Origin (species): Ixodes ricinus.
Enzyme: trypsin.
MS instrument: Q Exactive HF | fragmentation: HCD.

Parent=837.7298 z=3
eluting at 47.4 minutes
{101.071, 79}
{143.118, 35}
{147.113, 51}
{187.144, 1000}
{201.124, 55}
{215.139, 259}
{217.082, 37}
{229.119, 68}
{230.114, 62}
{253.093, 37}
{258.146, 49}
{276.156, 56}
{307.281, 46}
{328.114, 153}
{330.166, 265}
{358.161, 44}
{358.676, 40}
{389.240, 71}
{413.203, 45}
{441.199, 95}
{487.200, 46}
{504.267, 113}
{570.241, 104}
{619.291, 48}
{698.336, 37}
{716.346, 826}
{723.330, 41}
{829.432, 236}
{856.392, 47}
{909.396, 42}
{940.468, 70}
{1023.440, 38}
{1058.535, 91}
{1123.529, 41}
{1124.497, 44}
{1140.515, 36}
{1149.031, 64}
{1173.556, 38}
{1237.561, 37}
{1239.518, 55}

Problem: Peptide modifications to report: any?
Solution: No reportable modification.

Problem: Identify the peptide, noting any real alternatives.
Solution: TLDLEEVHDANTDTQLPDDLEK
Match confidence: near certain

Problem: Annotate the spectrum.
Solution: y1 147.113, y2 276.156, y3 389.240, y4 504.267, y5 619.291, y6 716.346, y6++ 358.676, y7 829.432, y9 1058.535, y10 1173.556, y15++ 856.392, y20++ 1149.031, b2 215.139, b3 330.166, b10 1123.529, b11 1237.561, y2-H2O 258.146, y6-H2O 698.336, y8-NH3 940.468, y20-NH3++ 1140.515, a2 187.144, internal LD-CO 201.124, internal TD 217.082, internal LD 229.119, internal TQ 230.114, internal HD 253.093, internal PDD 328.114, internal DLE 358.161, internal LPDD 441.199, internal DLEE 487.200, internal PDDLE 570.241, imm. Q 101.071